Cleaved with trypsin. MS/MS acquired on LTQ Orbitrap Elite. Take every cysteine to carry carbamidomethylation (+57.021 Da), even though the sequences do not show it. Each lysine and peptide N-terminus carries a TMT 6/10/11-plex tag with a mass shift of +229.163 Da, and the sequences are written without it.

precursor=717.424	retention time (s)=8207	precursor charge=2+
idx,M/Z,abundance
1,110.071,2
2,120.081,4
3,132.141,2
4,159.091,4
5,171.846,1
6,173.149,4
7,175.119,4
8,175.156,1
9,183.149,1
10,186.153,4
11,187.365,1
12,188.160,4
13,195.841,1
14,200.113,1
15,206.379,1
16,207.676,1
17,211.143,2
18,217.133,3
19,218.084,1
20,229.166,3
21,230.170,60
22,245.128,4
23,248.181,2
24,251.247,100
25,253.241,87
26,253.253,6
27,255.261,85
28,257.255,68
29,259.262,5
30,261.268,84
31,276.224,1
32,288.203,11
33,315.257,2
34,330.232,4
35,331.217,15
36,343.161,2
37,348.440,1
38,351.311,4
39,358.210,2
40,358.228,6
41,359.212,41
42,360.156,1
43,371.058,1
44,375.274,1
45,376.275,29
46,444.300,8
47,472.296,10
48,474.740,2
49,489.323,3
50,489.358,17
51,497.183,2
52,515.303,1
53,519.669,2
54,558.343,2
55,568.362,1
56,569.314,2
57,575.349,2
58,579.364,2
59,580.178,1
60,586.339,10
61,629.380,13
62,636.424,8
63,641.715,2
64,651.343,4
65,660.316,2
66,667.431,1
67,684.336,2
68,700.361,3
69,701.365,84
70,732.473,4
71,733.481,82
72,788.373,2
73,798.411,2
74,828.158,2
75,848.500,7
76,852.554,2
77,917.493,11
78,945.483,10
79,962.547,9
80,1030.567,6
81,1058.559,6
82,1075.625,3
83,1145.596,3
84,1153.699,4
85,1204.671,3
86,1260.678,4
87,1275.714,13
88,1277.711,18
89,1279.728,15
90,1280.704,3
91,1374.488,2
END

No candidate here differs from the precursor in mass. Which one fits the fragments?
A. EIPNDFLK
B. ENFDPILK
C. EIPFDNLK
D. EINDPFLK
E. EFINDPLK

Choice D (EINDPFLK).

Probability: 0.99
Explained peaks:
120.08 Imm-F
230.17 cleaved tag
331.22 a1
343.16 IND internal
358.21 PFL internal
359.21 b1
360.16 DPF internal
376.28 y1
444.30 a2
472.30 b2
489.36 y2
558.34 a3
569.31 b3-NH3
586.34 b3
636.42 y3
684.34 b4-NH3
701.37 b4
733.48 y4
798.41 b5
848.50 y5
917.49 a6
945.48 b6
962.55 y6
1030.57 a7
1058.56 b7
1075.63 y7